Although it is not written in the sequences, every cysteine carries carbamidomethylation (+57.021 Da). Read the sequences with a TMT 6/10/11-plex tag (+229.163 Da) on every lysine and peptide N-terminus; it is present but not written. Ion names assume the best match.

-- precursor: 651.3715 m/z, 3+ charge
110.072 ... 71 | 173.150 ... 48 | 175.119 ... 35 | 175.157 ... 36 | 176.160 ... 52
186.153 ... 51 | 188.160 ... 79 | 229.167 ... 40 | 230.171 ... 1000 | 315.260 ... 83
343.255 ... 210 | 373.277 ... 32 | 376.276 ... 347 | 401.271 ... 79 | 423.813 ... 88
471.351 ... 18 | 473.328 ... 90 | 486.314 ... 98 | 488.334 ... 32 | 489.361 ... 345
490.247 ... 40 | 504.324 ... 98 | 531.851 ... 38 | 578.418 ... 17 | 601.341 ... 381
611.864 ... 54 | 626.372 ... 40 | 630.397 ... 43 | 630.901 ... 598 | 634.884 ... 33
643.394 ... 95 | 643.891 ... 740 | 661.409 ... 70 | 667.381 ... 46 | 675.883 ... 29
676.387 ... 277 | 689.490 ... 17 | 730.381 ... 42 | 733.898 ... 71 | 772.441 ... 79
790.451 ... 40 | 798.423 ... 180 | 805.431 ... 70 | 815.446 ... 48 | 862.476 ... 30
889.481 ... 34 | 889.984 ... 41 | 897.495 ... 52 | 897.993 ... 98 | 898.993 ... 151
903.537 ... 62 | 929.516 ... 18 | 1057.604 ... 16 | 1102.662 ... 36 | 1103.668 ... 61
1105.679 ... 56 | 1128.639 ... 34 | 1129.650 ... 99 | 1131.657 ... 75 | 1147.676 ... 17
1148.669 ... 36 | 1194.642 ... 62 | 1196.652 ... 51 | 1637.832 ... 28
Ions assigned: whole tag 230.171, a_1 315.260, b_1 343.255, y_1 376.276, y_3²⁺ 423.813, b_2 486.314, y_4²⁺ 488.334, y_5²⁺ 531.851, b_3 601.341, y_6²⁺ 611.864, y_7-H2O²⁺ 667.381, y_7²⁺ 676.387, b_4 730.381, y_8²⁺ 733.898, y_9²⁺ 805.431
Match: LE[Methyl]DECSELKK
Confidence: likely, 70%
Competing matches: LE[Methyl]DECSEKLK [unlikely, 15%]
Measured neutral mass: 1951.093 Da

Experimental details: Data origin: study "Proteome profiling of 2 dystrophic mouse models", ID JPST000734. organism=Mus musculus. Proteolytic enzyme: trypsin. Measured on Q Exactive (HCD).